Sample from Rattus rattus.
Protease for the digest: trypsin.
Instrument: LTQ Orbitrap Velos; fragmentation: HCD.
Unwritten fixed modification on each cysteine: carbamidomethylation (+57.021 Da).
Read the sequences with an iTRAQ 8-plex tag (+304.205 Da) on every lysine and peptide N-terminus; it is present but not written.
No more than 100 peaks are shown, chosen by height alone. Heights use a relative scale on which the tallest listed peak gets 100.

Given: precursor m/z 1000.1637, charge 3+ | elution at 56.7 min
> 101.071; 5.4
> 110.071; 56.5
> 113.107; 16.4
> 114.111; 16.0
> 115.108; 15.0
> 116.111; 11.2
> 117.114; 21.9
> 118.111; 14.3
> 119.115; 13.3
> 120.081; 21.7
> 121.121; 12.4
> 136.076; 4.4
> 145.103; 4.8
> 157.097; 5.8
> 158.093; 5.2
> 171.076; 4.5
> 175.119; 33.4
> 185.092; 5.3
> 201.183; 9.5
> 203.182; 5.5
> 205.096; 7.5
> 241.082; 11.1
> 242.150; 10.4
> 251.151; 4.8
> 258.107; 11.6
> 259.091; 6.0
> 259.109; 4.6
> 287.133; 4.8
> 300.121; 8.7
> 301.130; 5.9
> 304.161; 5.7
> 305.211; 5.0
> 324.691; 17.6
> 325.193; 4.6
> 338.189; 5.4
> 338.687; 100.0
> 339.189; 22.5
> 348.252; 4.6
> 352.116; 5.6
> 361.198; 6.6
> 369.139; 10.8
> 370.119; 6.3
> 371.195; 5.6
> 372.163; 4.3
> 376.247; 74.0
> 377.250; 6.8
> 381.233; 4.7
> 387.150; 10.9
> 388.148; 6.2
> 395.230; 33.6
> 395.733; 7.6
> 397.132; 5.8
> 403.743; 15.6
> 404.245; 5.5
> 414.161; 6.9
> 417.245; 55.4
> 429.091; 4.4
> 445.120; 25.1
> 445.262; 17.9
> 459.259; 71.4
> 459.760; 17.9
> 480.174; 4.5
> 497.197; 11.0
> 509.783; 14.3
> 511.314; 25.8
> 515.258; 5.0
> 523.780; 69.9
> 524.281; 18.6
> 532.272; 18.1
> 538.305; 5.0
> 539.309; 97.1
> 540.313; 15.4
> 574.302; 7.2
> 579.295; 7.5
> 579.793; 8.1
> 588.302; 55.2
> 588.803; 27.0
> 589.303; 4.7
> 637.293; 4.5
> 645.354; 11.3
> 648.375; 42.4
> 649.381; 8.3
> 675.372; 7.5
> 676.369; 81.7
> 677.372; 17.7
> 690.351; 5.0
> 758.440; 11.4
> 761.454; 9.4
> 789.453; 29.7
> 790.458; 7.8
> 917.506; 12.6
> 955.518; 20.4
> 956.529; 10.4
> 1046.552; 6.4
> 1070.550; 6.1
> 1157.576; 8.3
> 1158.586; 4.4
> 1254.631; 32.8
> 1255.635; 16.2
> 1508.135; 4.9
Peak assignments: y1 at 175.119, y2 at 304.161, y3 at 417.245, y4 at 532.272, y5 at 645.354, y6 at 758.440, b1 at 376.247, b2 at 539.309, b3 at 676.369, b3++ at 338.687, b4 at 789.453, b4++ at 395.230, b5 at 917.506, b5++ at 459.259, b6 at 1046.552, b6++ at 523.780, b7++ at 588.302, b9++ at 690.351, y1-NH3 at 158.093, y2-NH3 at 287.133, y8-CH4SO at 955.518, y9-CH4SO at 1070.550, y11-CH4SO at 1254.631, b7-H2O at 1157.576, b7-H2O++ at 579.295, b7-NH3++ at 579.793, a1 at 348.252, a2 at 511.314, a3 at 648.375, a4 at 761.454, PS-CO internal at 157.097, PS internal at 185.092, FG internal at 205.096, EE-H2O internal at 241.082, LQ internal at 242.150, HL internal at 251.151, QE internal at 258.107, EE internal at 259.091, PSD internal at 300.121, YH internal at 301.130, QEE-H2O internal at 369.139, LQE internal at 371.195, QEE internal at 387.150, PSDN internal at 414.161, immonium Q at 101.071, immonium H at 110.071, immonium Y at 136.076, intact tag at 305.211, reporter ion at 113.107, reporter ion at 114.111, reporter ion at 115.108, reporter ion at 116.111, reporter ion at 117.114, reporter ion at 118.111, reporter ion at 119.115, reporter ion at 121.121, QE internal isotope at 259.109, b3++ isotope at 339.189, b1 isotope at 377.250, QEE internal isotope at 388.148, b4++ isotope at 395.733, b5++ isotope at 459.760, b6++ isotope at 524.281, b2 isotope at 540.313, b7++ isotope at 588.803, b7++ 2nd isotope at 589.303, a3 isotope at 649.381, b3 isotope at 677.372, b4 isotope at 790.458, y8-CH4SO isotope at 956.529, b7-H2O isotope at 1158.586, y11-CH4SO isotope at 1255.635
What it could be:
1. AYHLQEEFGSTLPSDNM[Oxidation]LLDLER - 99%
Modified residues: oxidation on M17 | Formula: C124[13C]7H204N33[15N]O44S | Monoisotopic mass: 2997.4697 Da | Mass error: -0.1 ppm | Intensity explained: 86% | Backbone bonds with an ion: 14 of 22 | From protein: Mitoguardin 2 (Miga2, A6JTY1) | Location: 244-266 | Order taken from the database: F8-G9, S10-M17